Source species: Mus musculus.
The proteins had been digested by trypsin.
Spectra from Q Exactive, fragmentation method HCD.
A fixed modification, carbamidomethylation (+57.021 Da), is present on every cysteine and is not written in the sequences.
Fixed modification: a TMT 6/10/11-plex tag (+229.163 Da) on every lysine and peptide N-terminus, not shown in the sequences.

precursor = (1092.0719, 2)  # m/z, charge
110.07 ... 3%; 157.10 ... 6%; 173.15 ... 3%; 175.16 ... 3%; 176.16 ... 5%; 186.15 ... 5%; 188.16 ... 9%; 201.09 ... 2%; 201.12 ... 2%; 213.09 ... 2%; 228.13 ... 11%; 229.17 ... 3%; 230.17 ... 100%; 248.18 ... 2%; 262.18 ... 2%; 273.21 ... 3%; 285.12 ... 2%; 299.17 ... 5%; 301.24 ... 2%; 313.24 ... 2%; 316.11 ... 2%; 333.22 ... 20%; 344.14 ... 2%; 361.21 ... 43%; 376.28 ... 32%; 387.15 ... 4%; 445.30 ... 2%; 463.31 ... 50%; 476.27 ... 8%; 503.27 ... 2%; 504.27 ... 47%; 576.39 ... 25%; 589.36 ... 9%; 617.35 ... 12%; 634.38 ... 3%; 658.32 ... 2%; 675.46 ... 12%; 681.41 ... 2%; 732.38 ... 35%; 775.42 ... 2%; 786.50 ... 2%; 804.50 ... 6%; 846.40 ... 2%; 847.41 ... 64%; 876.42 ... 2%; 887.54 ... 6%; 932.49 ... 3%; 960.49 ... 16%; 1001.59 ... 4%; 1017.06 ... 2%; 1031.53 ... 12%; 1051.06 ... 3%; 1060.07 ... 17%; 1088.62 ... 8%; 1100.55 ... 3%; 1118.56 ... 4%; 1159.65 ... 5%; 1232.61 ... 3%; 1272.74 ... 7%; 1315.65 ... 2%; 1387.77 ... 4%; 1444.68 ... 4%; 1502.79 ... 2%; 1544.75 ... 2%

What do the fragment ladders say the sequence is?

In neutral form, the 2+ precursor at m/z 1092.0719 has a mass of 2182.129 Da.

Series: y; read from: C-terminus; start: water plus a proton (19.018):
y1 376.28: +357.26 = K(+229.16)
y2 463.31: +87.03 = S
y3 576.39: +113.08 = L/I
y4 675.46: +99.07 = V
y5 804.50: +129.04 = E
MH+ exceeds the last y ion by 1378.64, corresponding to an unassigned stretch

b series, reading in from the N-terminus, initial value a proton (1.007):
b1 361.21: +360.20 = M with the terminal +229.16
b2 504.27: +143.06 = E(+14.02)
b3 617.35: +113.08 = L/I
b4 732.38: +115.03 = D
b5 847.41: +115.03 = D
b6 960.49: +113.08 = L/I
b7 1031.53: +71.04 = A
b8 1118.56: +87.03 = S
b9 1232.61: +114.05 = N

Between the cleavages of b 1232.61 and y 804.50, by the precursor mass: 147.03 = M(+15.99)

The matched peptide reads ME(me)IDDLASNM(ox)EVISK and has a calculated mass of 2182.127 Da. The mass differences alone cannot distinguish L from I.

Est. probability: 90%
Explained peaks:
IS internal 201.12
intact tag 230.17
a1 333.22
IDD internal 344.14
b1 361.21
y1 376.28
y2-H2O 445.30
y2 463.31
a2 476.27
b2 504.27
y3 576.39
a3 589.36
b3 617.35
y4 675.46
b4 732.38
y5-H2O 786.50
y5 804.50
b5 847.41
y6-CH4SO 887.54
a6 932.49
b6 960.49
y7-CH4SO 1001.59
b7 1031.53
parent-CH4SO²⁺ 1060.07
y8-CH4SO 1088.62
b8-H2O 1100.55
b8 1118.56
y9-CH4SO 1159.65
b9 1232.61
y10-CH4SO 1272.74
y11-CH4SO 1387.77
b11-CH4SO 1444.68
y12-CH4SO 1502.79